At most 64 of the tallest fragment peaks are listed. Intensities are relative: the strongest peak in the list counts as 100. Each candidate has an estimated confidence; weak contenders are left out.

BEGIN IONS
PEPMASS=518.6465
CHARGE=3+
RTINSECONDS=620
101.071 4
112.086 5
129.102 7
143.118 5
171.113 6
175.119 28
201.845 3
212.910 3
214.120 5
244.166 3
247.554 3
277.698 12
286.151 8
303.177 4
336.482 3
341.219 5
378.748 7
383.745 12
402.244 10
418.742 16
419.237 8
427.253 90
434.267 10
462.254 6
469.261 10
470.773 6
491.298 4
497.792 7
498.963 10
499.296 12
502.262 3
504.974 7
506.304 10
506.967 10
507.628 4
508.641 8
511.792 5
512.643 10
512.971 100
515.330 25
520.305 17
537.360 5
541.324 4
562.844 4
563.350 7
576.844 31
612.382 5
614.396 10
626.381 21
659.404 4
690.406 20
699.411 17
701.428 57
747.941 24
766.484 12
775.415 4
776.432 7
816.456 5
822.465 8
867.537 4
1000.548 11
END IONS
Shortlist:
1. RLRKPSDSVIVQR (prob. 99%)
Chemical formula: C66H120N24O19
Calculated monoisotopic mass: 1552.9162 Da
Matched intensity: 68%
Bonds covered: 9 of 12
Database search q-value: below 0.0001
Protein's organism: Akkermansia muciniphila
Neutral mass: 1552.918 Da
Residues the ladder does not order: L2-K4, P5-S6
Peak annotations: 175.119 (y1); 303.177 (y2); 402.244 (y3); 515.330 (y4); 614.396 (y5); 701.428 (y6); 816.456 (y7); 1000.548 (y9); 699.411 (y12++); 277.698 (b4++); 427.253 (b7++); 470.773 (b8++); 520.305 (b9++); 576.844 (b10++); 626.381 (b11++); 690.406 (b12++); 286.151 (y2-NH3); 537.360 (b4-NH3); 418.742 (b7-NH3++); 462.254 (b8-NH3++); 511.792 (b9-NH3++); 512.643 (precursor-H2O+++); 512.971 (precursor-NH3+++); 341.219 (int IVQ); 101.071 (immonium Q); 112.086 (immonium R-NH3)

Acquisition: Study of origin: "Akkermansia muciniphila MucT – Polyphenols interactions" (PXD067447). The sample originates from Akkermansia muciniphila ATCC BAA-835. Sample conditions: strain: MucT (ATCC BAA-835); material: cells; medium: basal medium; treatment: vehicle control; time: 21 h. The protease here was trypsin. The instrument in this experiment was Orbitrap Exploris 480; ions were fragmented by HCD.